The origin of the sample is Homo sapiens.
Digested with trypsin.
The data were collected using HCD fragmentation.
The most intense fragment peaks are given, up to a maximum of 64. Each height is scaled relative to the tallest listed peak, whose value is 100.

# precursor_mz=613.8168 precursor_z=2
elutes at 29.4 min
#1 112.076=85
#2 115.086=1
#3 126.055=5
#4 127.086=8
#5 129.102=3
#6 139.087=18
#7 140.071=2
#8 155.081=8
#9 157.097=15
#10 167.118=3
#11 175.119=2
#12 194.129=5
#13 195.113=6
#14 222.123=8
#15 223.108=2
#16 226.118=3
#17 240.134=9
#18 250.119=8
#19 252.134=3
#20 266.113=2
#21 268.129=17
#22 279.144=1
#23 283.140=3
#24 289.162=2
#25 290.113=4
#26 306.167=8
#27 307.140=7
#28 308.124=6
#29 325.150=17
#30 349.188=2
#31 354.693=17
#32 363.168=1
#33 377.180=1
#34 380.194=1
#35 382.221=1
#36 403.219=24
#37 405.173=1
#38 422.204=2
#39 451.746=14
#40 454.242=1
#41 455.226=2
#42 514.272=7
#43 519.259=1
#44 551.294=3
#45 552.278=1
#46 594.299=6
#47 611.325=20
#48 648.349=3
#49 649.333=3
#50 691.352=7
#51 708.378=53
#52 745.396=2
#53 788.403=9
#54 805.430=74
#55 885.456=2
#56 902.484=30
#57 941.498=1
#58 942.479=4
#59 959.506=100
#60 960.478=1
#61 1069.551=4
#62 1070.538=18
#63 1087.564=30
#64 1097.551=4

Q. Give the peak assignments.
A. 175.12 -> y(1), 289.16 -> y(3), 514.27 -> y(5), 611.33 -> y(6), 306.17 -> y(6) 2+, 708.38 -> y(7), 354.69 -> y(7) 2+, 805.43 -> y(8), 403.22 -> y(8) 2+, 902.48 -> y(9), 451.75 -> y(9) 2+, 959.51 -> y(10), 1087.56 -> y(11), 140.07 -> b(1), 268.13 -> b(2), 325.15 -> b(3), 422.20 -> b(4), 519.26 -> b(5), 594.30 -> y(6)-NH3, 691.35 -> y(7)-NH3, 788.40 -> y(8)-NH3, 885.46 -> y(9)-NH3, 942.48 -> y(10)-NH3, 1070.54 -> y(11)-NH3, 250.12 -> b(2)-H2O, 307.14 -> b(3)-H2O, 308.12 -> b(3)-NH3, 405.17 -> b(4)-NH3, 112.08 -> a(1), 240.13 -> a(2), 127.09 -> internal GP-CO, 155.08 -> internal GP, 167.12 -> internal PP-CO, 195.11 -> internal PP, 226.12 -> internal PQ, 252.13 -> internal GPP, 283.14 -> internal QGP, 349.19 -> internal GPPP, 380.19 -> internal QGPP

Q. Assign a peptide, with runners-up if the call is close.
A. [Acetyl]-PQGPPPPPQGGR 0.99

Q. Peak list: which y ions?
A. y1, y3, y5, y6, y7, y8, y9, y10 and y11.

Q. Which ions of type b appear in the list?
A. b1, b2, b3, b4 and b5.

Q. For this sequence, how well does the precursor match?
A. Calc. m/z 613.8175, error -1.1 ppm.